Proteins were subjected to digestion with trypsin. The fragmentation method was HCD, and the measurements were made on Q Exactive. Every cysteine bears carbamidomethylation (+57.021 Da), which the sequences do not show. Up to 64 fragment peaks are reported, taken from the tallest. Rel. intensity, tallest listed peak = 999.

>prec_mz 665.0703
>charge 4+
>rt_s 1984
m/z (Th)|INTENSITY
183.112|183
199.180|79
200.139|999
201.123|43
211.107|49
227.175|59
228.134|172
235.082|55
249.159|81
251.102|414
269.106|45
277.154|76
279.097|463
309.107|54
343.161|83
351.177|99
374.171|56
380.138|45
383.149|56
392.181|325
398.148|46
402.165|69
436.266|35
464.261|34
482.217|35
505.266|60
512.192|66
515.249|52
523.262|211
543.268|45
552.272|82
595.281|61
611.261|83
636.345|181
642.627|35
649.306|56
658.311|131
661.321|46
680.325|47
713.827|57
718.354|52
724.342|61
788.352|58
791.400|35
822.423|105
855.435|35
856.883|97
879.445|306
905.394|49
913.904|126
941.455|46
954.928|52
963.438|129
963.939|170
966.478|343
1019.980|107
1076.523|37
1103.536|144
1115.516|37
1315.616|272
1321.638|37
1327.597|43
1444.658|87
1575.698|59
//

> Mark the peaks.
int IS-H2O	183.112
int LI-CO	199.180
a2	200.139
int IS	201.123
b2-NH3	211.107
int LI	227.175
b2	228.134
int YL-CO	249.159
int DY-CO	251.102
int HM	269.106
int YL	277.154
int DY	279.097
b3	343.161
int VNH	351.177
int HME-H2O	380.138
int NHM	383.149
int IDY	392.181
int HME	398.148
int IVNH	464.261
int VNHM	482.217
int IDYL	505.266
int NHME	512.192
y4	523.262
y9-H2O 2+	543.268
y9 2+	552.272
y5	636.345
y16 3+	642.627
y11-H2O 2+	649.306
y11 2+	658.311
y17 3+	680.325
y12-H2O 2+	713.827
y13 2+	788.352
y6	822.423
y14 2+	856.883
y7	879.445
y15-NH3 2+	905.394
y15 2+	913.904
y16-NH3 2+	954.928
y16 2+	963.438
y16 2+ 13C	963.939
y8	966.478
y17 2+	1019.980
y18 2+	1076.523
y9	1103.536
y11	1315.616
y12	1444.658
y13	1575.698

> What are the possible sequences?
{"NIDYLIVNHMEPDHSGWISNFR": "confident, 99%"}